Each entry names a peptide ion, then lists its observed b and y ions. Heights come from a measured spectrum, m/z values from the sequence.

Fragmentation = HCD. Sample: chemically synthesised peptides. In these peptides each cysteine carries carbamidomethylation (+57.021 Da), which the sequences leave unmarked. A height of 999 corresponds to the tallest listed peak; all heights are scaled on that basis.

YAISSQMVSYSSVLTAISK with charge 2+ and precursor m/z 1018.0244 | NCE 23
147.113	32	y1
234.145	297	y2
235.108	150	b2
347.229	135	y3
348.192	119	b3
418.266	161	y4
435.224	121	b4
519.314	196	y5
522.256	46	b5
632.398	199	y6
650.314	174	b6
731.466	70	y7
757.400	10	y14++
781.355	296	b7
800.916	12	y15++
818.498	165	y8
844.432	128	y16++
880.423	450	b8
900.974	243	y17++
905.530	451	y9
967.455	133	b9
1068.594	329	y10
1130.519	75	b10
1155.626	999	y11
1217.551	55	b11
1254.694	476	y12
1385.734	330	y13
1403.651	33	b13
1513.793	116	y14
1516.735	42	b14
1600.825	104	y15
1687.857	98	y16
1801.904	32	b17

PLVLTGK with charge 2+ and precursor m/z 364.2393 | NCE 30
147.113	133	y1
204.134	280	y2
211.144	527	b2
305.182	560	y3
310.213	164	b3
315.713	5	y6++
418.266	385	y4
423.297	28	b4
517.334	999	y5
524.344	8	b5
581.366	10	b6
630.419	666	y6

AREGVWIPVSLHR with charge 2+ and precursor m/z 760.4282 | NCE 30
175.119	999	y1
228.146	127	b2
312.178	100	y2
357.188	95	b3
414.210	96	b4
512.294	85	y4
673.372	122	b12++
708.415	781	y6
812.441	294	b7
821.499	224	y7
1007.578	368	y8
1008.562	158	b9
1163.668	156	y10
1208.679	195	b11
1292.711	273	y11
1345.738	484	b12

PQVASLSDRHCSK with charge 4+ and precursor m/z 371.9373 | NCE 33
147.113	242	y1
226.119	999	b2
229.783	31	y5+++
234.145	180	y2
268.126	30	y6+++
297.136	54	y7+++
325.187	700	b3
344.171	155	y5++
394.175	165	y3
396.224	261	b4
401.685	86	y6++
445.201	980	y7++
483.256	152	b5
501.743	189	y8++
531.234	55	y4
545.259	125	y9++
580.777	58	y10++
687.336	47	y5
802.362	28	y6
889.394	93	y7

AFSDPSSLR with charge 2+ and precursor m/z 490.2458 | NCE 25
175.119	12	y1
219.113	415	b2
280.164	137	y5++
288.203	9	y2
306.145	63	b3
337.677	13	y6++
375.235	10	y3
381.193	6	y7++
421.172	74	b4
454.727	70	y8++
462.267	32	y4
518.225	3	b5
559.320	838	y5
674.347	170	y6
761.379	999	y7
908.447	19	y8

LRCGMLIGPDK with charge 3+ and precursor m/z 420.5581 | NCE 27
147.113	87	y1
180.100	21	y3++
208.611	34	y4++
244.126	17	b4++
262.140	43	y2
265.153	80	y5++
270.192	13	b2
309.646	62	b5++
359.193	225	y3
366.188	49	b6++
416.214	999	y4
487.245	123	b4
529.298	512	y5
573.792	29	y10++
618.285	642	b5
642.382	146	y6
731.369	610	b6
844.453	11	b7

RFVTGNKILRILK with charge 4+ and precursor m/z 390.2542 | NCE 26
147.113	207	y1
252.650	25	b4++
260.197	52	y2
295.220	41	y7+++
304.177	822	b2
306.184	6	b8+++
321.737	98	y5++
333.234	98	y8+++
352.241	132	y9+++
373.281	27	y3
378.279	403	y6++
385.924	310	y10+++
395.912	197	b10+++
402.230	9	b7++
403.245	999	b3
433.607	105	b11+++
442.326	280	y7++
458.772	52	b8++
471.301	181	b12+++
499.348	190	y8++
504.293	127	b4
527.858	679	y9++
529.382	55	y4
561.314	197	b5
578.382	477	y10++
593.364	27	b10++
627.916	23	y11++
642.466	171	y5
649.906	54	b11++
675.357	89	b6
755.550	130	y6
803.452	17	b7
883.645	16	y7